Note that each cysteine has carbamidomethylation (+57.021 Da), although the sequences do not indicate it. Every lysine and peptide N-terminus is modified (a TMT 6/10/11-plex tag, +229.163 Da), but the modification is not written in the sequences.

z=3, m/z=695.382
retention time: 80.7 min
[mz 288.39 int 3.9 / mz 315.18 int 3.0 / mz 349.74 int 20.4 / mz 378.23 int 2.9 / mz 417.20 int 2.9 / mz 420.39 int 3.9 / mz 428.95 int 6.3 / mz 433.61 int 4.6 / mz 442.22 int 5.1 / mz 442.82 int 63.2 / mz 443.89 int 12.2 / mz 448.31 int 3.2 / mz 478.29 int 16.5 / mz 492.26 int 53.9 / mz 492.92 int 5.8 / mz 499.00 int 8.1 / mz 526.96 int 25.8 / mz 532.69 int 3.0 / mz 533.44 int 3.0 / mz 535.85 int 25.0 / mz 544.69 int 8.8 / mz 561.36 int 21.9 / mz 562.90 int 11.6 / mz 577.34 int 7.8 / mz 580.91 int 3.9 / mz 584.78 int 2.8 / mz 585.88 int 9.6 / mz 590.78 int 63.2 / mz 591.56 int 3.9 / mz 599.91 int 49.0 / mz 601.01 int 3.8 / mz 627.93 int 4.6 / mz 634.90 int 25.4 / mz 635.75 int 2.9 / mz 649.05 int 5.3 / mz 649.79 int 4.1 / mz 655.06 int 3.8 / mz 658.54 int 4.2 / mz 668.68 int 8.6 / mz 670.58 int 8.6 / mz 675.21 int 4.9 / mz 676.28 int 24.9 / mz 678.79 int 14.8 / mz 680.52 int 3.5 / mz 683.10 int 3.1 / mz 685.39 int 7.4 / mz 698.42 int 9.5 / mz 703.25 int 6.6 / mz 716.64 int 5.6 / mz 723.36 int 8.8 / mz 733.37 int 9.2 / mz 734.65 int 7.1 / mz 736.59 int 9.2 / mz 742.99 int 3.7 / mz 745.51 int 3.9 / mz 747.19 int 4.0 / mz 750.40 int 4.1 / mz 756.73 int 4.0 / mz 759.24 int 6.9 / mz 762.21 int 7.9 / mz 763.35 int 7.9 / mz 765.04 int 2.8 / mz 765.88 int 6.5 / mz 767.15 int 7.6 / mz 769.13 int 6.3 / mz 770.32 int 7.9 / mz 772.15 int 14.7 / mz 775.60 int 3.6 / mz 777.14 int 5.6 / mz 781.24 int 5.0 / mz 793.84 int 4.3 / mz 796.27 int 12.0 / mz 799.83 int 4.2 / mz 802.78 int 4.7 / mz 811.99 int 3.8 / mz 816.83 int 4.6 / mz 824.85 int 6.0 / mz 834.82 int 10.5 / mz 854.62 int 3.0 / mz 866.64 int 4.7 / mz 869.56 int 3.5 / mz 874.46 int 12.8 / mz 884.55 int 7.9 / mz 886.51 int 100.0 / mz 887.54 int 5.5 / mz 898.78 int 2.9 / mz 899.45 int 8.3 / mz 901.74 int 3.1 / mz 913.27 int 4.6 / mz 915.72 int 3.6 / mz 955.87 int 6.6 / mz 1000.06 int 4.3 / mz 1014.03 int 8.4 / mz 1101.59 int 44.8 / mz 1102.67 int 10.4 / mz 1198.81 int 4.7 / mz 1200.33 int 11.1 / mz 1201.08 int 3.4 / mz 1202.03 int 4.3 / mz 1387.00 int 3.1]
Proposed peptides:
* AFIHWVSQPLVCEIR (prob. 0.99)
Modified residues: only the fixed ones
Formula: C94[13C]4H151N24[15N]O23S
Matched intensity: 54%
Backbone bonds with an ion: 11 of 14
Measured neutral mass: 2083.124 Da
Residues the ladder does not order: A1-F2, P9-L10, I14-R15
Peaks accounted for: 417.20: y3 | 577.34: y4 | 676.28: y5 | 886.51: y7 | 1101.59: y9 | 448.31: b2 | 561.36: b3 | 698.42: b4 | 349.74: b4++ | 884.55: b5 | 442.82: b5++ | 492.26: b6++ | 535.85: b7++ | 1198.81: b8 | 599.91: b8++ | 834.82: b12++ | 899.45: b13++ | 499.00: y8-H2O++ | 526.96: b7-H2O++ | 590.78: b8-H2O++ | 533.44: a3 | 887.54: y7 isotope | 1102.67: y9 isotope

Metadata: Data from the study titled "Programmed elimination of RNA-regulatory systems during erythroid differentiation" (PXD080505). Species listed for the study: Homo sapiens and Mus musculus. Conditions of this sample: material: sorted blood reticulocytes; method: TMT multiplexed, SPS-MS3 with FAIMS; fraction: BPRP fraction 03. Digest: trypsin. Fragmentation type: CID. Expect fragment mass errors of up to 0.5 m/z.